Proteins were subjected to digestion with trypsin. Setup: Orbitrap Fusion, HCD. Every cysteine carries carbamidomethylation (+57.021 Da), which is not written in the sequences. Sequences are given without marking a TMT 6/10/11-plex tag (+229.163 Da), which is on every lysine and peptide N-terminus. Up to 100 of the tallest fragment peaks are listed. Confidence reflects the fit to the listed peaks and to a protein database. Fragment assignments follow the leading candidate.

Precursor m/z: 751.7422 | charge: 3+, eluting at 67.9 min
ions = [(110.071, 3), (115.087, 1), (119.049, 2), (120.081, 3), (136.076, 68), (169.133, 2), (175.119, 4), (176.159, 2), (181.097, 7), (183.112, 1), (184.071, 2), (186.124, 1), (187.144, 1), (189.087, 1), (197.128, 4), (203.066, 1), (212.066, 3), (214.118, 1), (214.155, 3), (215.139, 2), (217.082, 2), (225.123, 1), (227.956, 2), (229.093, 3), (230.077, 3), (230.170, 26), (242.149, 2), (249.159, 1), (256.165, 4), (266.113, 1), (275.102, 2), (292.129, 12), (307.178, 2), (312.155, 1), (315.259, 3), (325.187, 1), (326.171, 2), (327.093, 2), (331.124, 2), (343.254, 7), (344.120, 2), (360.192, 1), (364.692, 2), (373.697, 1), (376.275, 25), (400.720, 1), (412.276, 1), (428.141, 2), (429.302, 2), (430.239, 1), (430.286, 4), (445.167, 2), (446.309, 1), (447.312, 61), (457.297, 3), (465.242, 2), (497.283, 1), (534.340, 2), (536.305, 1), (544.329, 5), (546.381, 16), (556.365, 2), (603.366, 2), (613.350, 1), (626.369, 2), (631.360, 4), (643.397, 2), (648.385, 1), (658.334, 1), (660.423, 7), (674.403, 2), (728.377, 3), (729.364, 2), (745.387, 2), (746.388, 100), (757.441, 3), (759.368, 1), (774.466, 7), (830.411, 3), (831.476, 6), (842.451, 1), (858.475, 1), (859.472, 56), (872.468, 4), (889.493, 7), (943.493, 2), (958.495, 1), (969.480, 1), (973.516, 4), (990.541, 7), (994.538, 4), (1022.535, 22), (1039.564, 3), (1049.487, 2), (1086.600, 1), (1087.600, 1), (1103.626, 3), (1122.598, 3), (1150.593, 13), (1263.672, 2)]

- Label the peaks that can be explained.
  m/z 376.275: y1
m/z 447.312: y2
m/z 546.381: y3
m/z 660.423: y4
m/z 774.466: y5
m/z 889.493: y6
m/z 990.541: y7
m/z 1103.626: y8
m/z 343.254: b1
m/z 430.286: b2
m/z 544.329: b3
m/z 631.360: b4
m/z 746.388: b5
m/z 859.472: b6
m/z 1022.535: b7
m/z 1150.593: b8
m/z 1263.672: b9
m/z 429.302: y2-H2O
m/z 643.397: y4-NH3
m/z 757.441: y5-NH3
m/z 872.468: y6-NH3
m/z 973.516: y7-NH3
m/z 1086.600: y8-NH3
m/z 412.276: b2-H2O
m/z 613.350: b4-H2O
m/z 728.377: b5-H2O
m/z 729.364: b5-NH3
m/z 842.451: b6-NH3
m/z 315.259: a1
m/z 603.366: a4
m/z 831.476: a6
m/z 994.538: a7
m/z 1122.598: a8
m/z 186.124: internal-NV-CO
m/z 187.144: internal-LT-CO
m/z 189.087: internal-TD-CO
m/z 197.128: internal-LT-H2O
m/z 203.066: internal-SD
m/z 214.118: internal-NV
m/z 214.155: internal-QL-CO
m/z 215.139: internal-LT
m/z 217.082: internal-TD
m/z 229.093: internal-NN
m/z 230.077: internal-DN
m/z 242.149: internal-QL
m/z 292.129: internal-YQ
m/z 331.124: internal-TDN
m/z 344.120: internal-DNN
m/z 445.167: internal-TDNN
m/z 136.076: imm Y
m/z 230.170: whole tag
m/z 1087.600: y8-NH3 M+1

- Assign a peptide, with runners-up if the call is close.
  #1 LSNSDIYQLTDNNVAK, 99%

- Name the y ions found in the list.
  y1, y2, y3, y4, y5, y6, y7 and y8.